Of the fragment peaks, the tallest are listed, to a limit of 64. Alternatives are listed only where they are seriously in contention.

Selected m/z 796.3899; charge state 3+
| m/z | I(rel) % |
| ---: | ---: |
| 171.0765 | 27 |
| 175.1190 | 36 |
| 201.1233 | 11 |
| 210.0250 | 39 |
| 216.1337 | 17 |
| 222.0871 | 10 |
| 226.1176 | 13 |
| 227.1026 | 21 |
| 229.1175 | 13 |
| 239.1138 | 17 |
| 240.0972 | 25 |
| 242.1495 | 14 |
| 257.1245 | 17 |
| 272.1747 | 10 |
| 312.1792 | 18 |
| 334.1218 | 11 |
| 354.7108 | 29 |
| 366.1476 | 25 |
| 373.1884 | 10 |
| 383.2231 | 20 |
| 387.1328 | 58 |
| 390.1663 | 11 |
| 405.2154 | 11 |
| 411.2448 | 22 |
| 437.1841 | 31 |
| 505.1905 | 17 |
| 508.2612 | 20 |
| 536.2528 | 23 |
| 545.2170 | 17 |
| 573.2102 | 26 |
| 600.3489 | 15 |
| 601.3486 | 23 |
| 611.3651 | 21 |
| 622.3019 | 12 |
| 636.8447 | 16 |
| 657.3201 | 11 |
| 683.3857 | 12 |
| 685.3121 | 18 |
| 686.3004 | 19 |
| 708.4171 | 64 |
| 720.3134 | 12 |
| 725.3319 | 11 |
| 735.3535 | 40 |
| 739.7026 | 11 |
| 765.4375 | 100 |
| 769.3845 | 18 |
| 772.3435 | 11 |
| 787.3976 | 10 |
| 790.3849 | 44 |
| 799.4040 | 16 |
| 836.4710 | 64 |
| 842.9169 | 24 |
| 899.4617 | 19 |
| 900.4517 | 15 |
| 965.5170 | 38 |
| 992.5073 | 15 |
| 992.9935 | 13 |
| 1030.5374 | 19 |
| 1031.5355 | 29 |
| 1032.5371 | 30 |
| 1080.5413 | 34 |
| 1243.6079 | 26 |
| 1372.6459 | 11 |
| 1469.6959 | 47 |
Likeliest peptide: QQM(+15.99)WISKPEYDEAGPSIVHR
How sure: 99%
Modifications: oxidation on M3
Calculated mass: 2386.1376 Da
Matched intensity: 69%
Protein match: Actin, gamma-enteric smooth muscle (ACTG2, P63267)
Protein positions: 354-373
Taxon: Homo sapiens
Order not fixed by the main ion series: S16-I17
Ions assigned:
175.12  y1
201.12  int(IS)
216.13  int(SK)
226.12  int(AGP)
227.10  int(PE)
239.11  b2-18
240.10  b2-17
257.12  b2
312.18  y2
334.12  int(M(+15.99)W)
354.71  y6^2
383.22  y7^2
387.13  b3-17
390.17  int(PEY)
411.24  y3
505.19  int(PEYD)
508.26  b8^2
573.21  b4-17
611.37  y5
622.30  y11^2
685.31  b5-18
686.30  b5-17
708.42  y6
735.35  y13^2
765.44  y7
772.34  b6-18
790.38  precursor-18^3
799.40  y14^2
836.47  y8
842.92  y15^2
899.46  y16^2
900.45  b7-18
965.52  y9
992.51  y17^2
1080.54  y10
1243.61  y11
1372.65  y12
1469.70  y13

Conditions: In terms of species, the sample is from Homo sapiens. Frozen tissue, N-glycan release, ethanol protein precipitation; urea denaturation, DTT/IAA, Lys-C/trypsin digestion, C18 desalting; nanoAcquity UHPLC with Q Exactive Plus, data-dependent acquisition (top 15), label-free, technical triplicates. Experimental condition: material: lung tissue; clinical group: adjacent non-malignant lung tissue; method: nanoLC-MS/MS, Q Exactive Plus, data-dependent, label-free. These are HCD spectra.